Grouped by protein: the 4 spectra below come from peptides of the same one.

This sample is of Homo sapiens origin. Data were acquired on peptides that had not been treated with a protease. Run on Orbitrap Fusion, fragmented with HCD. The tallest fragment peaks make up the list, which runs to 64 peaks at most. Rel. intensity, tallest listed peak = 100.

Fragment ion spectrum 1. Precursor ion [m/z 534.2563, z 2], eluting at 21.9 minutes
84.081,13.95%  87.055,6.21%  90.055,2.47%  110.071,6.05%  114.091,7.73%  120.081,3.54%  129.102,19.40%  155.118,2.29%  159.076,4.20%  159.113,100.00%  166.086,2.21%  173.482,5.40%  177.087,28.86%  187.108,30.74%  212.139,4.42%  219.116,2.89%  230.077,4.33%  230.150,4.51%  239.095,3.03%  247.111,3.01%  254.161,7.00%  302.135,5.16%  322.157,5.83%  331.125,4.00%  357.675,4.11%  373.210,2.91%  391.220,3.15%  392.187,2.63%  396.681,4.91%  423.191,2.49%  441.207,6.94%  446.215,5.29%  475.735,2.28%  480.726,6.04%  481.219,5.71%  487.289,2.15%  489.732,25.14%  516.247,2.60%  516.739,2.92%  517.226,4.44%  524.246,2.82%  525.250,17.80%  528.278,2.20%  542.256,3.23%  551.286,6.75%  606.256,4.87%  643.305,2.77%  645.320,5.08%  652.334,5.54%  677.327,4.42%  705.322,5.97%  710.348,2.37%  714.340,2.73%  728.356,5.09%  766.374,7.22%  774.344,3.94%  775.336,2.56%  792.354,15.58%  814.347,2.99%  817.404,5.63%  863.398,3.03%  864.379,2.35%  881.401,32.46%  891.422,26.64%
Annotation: 90.055 is y1 +A; 177.087 is y2 +S; 423.191 is y4 +M(+15.99)V; 551.286 is y5 +K; 652.334 is y6 +T; 766.374 is y7 +N; 881.401 is y8 +D; 441.207 is y8(2+); 187.108 is b2 +SV; 302.135 is b3 +D; 517.226 is b5 +NT; 645.320 is b6 +K; 792.354 is b7 +M(+15.99); 396.681 is b7(2+); 891.422 is b8 +V; 446.215 is b8(2+); 489.732 is b9(2+) +S; 159.076 is y2-18; 487.289 is y5-64; 817.404 is y8-64; 863.398 is y8-18; 864.379 is y8-17; 728.356 is b7-64; 774.344 is b7-18; 775.336 is b7-17; 480.726 is b9-18(2+); 481.219 is b9-17(2+); 159.113 is a2; 525.250 is parent-18(2+); 212.139 is internal TK-18; 219.116 is internal M(+15.99)V-28; 230.077 is internal DN; 230.150 is internal TK; 247.111 is internal M(+15.99)V; 331.125 is internal DNT; 84.081 is imm. K-17; 87.055 is imm. N
Rank 1: SVDNTKM(+15.99)VSA (prob. 99%)

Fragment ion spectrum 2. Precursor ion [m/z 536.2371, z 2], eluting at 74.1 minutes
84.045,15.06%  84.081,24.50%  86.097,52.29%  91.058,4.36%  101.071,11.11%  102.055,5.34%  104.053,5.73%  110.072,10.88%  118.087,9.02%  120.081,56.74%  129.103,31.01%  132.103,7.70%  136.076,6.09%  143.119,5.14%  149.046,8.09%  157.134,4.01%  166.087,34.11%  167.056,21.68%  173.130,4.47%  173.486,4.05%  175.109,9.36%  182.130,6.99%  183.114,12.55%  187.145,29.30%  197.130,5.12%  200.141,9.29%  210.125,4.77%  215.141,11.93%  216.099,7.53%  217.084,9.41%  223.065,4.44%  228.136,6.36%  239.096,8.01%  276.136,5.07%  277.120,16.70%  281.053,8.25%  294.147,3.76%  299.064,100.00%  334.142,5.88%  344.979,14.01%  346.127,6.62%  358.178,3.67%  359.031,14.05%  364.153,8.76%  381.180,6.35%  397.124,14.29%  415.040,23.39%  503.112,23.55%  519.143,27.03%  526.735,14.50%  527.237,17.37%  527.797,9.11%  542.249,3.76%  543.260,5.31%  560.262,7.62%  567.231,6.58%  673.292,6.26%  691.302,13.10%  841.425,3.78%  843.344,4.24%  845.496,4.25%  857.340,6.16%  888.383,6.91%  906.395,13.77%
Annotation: 166.087 is y1 +F; 294.147 is y2 +Q; 381.180 is y3 +S; 857.340 is y7; 215.141 is b2 +TL; 560.262 is b5 +SEE; 691.302 is b6 +M; 906.395 is b8 +SQ; 276.136 is y2-18; 277.120 is y2-17; 364.153 is y3-17; 197.130 is b2-18; 542.249 is b5-18; 673.292 is b6-18; 888.383 is b8-18; 187.145 is a2; 527.237 is parent-18(2+); 346.127 is internal SEE; 84.045 is imm. E-18; 86.097 is imm. L/I; 101.071 is imm. Q; 102.055 is imm. E; 104.053 is imm. M; 120.081 is imm. F
Rank 1: TLSEEMSQF (prob. 99%)

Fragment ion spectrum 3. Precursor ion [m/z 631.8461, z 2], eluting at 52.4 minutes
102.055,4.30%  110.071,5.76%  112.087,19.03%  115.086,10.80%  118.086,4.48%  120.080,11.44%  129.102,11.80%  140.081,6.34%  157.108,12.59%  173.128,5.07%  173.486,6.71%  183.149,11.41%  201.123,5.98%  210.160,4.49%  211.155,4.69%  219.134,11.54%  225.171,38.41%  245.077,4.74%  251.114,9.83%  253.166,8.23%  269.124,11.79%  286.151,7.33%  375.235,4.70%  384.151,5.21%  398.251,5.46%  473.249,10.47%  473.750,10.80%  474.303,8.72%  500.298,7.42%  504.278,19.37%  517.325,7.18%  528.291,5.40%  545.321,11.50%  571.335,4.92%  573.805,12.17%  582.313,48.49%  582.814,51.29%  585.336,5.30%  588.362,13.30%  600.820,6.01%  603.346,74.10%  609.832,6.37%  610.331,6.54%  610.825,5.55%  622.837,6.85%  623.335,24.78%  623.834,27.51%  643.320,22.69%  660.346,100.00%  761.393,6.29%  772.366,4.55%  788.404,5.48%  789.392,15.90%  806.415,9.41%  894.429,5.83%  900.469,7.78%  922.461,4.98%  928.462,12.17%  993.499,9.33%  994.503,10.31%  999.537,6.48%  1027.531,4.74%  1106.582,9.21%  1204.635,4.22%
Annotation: 118.086 is y1 +V; 219.134 is y2 +T; 474.303 is y4 +RV; 603.346 is y5 +E; 922.461 is y8 +GFD; 993.499 is y9 +A; 1106.582 is y10 +I; 398.251 is b4; 545.321 is b5 +F; 660.346 is b6 +D; 789.392 is b7 +E; 473.249 is b8(2+) +R; 201.123 is y2-18; 585.336 is y5-18; 253.166 is b2-17; 528.291 is b5-17; 643.320 is b6-17; 772.366 is b7-17; 928.462 is b8-17; 1027.531 is b9-17; 517.325 is a5; 761.393 is a7; 622.837 is parent-18(2+); 623.335 is parent-17(2+); 245.077 is internal DE; 286.151 is internal ER; 102.055 is imm. E; 112.087 is imm. R-17; 120.080 is imm. F; 473.750 is b8(2+) M+1; 623.834 is parent-17(2+) M+1; 994.503 is y9 M+1
Rank 1: RIAGFDERVTV (prob. 99%)

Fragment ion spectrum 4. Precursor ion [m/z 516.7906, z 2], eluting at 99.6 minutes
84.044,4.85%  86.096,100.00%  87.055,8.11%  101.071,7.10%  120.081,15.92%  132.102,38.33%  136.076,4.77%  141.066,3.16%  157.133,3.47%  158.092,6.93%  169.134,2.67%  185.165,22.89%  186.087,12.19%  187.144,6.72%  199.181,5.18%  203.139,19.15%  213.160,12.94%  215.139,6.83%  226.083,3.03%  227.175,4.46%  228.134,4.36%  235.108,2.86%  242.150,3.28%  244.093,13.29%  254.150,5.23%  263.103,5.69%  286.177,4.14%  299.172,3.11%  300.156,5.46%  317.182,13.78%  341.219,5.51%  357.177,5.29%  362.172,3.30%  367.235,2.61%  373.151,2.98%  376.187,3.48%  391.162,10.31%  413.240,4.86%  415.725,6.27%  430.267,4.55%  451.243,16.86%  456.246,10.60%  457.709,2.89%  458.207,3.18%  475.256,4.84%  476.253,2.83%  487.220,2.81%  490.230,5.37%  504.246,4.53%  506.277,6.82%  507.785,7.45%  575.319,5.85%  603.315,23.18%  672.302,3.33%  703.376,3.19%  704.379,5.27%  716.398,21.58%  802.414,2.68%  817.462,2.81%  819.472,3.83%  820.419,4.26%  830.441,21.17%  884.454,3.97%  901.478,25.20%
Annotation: 132.102 is y1 +L; 203.139 is y2 +A; 317.182 is y3 +N; 430.267 is y4 +I; 820.419 is y7 +QDF; 213.160 is b2 +VI; 341.219 is b3 +Q; 456.246 is b4 +D; 603.315 is b5 +F; 716.398 is b6 +I; 830.441 is b7 +N; 901.478 is b8 +A; 299.172 is y3-18; 300.156 is y3-17; 413.240 is y4-17; 802.414 is y7-18; 884.454 is b8-17; 185.165 is a2; 575.319 is a5; 507.785 is parent-18(2+); 158.092 is internal NA-28; 186.087 is internal NA; 228.134 is internal IN; 235.108 is internal DF-28; 242.150 is internal IQ; 244.093 is internal QD; 263.103 is internal DF; 357.177 is internal IQD; 376.187 is internal DFI; 391.162 is internal QDF; 490.230 is internal DFIN; 504.246 is internal IQDF; 84.044 is imm. Q-17; 86.096 is imm. L/I; 87.055 is imm. N; 101.071 is imm. Q; 120.081 is imm. F
Rank 1: VIQDFINAL (prob. 99%)

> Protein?
DNA-dependent protein kinase catalytic subunit (PRKDC, P78527).